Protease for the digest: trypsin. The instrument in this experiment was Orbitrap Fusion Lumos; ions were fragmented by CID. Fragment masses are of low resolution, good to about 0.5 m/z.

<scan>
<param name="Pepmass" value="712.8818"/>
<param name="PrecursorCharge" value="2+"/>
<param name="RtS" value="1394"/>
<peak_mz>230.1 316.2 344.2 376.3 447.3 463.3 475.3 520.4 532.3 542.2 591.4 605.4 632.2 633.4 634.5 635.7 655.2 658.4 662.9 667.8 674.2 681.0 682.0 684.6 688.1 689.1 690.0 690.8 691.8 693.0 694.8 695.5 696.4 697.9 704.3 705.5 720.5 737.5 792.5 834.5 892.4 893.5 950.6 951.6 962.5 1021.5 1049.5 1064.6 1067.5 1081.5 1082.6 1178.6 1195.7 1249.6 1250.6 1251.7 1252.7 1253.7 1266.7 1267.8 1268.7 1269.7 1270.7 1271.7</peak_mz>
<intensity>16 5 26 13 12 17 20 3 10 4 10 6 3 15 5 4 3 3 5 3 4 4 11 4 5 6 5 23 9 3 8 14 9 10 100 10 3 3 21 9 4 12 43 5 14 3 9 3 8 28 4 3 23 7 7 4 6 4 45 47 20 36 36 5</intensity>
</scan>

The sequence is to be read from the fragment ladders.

The neutral mass calculated from the precursor m/z 712.8818 and charge 2+ is 1423.749 Da.

y ions, from the C-terminus, starting at water plus a proton (19.018):
y1 376.3: +357.3 = K(+229.16)
y2 463.3: +87.0 = S
y3 591.4: +128.1 = Q
y4 705.5: +114.1 = N
y5 792.5: +87.0 = S
y6 893.5: +101.0 = T
y7 950.6: +57.1 = G
y8 1081.5: +130.9 = M
Spacing between the final y ion and MH+: 343.3 = N with the terminal +229.16

We read the b series from the N-terminus, starting from a proton (1.007):
b1 344.2: +343.2 = N with the terminal +229.16
b2 475.3: +131.1 = M
b3 532.3: +57.0 = G
b4 633.4: +101.1 = T
b5 720.5: +87.1 = S
b6 834.5: +114.0 = N
b7 962.5: +128.0 = Q
b8 1049.5: +87.0 = S
MH+ less water exceeds the last b ion by 357.2, corresponding to K(+229.16)

Peptide match (tmt)-NMGTSNQSK(tmt); calc. mass 1423.750 Da.

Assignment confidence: 99%
Peak assignments: y1 376.3; y2 463.3; y3 591.4; y4 705.5; y5 792.5; y6 893.5; y7 950.6; y8 1081.5; b1 344.2; b2 475.3; b3 532.3; b4 633.4; b5 720.5; b6 834.5; b7 962.5; b8 1049.5; y8-NH3 1064.6; a1 316.2; a2 447.3; a4 605.4; a8 1021.5; precursor-H2O++ 704.3; b4 isotope 634.5; y7 isotope 951.6; y8 isotope 1082.6